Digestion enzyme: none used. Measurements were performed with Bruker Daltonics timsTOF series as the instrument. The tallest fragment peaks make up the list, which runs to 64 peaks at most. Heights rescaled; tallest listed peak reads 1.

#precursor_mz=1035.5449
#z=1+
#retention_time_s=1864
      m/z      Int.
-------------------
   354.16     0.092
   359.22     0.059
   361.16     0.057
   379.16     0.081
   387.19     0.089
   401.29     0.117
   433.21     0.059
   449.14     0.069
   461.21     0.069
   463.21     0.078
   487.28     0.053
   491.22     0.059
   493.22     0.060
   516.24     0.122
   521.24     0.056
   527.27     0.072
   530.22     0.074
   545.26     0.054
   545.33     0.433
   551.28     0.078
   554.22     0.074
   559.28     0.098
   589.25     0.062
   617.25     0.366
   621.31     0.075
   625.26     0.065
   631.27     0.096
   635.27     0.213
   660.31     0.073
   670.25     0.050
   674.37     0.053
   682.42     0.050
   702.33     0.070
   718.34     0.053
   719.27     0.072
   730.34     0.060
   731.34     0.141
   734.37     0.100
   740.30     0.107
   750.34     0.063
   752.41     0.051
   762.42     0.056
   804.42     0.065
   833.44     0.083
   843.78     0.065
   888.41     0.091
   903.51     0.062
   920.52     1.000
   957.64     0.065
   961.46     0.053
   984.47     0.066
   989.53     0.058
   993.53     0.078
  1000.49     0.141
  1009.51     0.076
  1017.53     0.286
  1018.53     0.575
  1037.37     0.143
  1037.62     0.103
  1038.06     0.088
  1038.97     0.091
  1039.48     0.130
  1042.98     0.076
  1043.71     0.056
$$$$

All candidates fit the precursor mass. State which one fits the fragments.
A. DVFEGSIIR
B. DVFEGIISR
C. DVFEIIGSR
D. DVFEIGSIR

Pick A, DVFEGSIIR.

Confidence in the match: confident, 99%
Peak labels: 920.52 y8+, 1018.53 precursor-NH3+, 545.33 y5+, 617.25 b6-H2O+, 1017.53 precursor-H2O+, 635.27 b6+, 401.29 y3+, 387.19 int(EGSI), 530.22 b5-H2O+, 804.42 y7-NH3+, 903.51 y8-NH3+, 730.34 b7-H2O+, 433.21 int(VFEG), 491.22 b4+, 674.37 y6+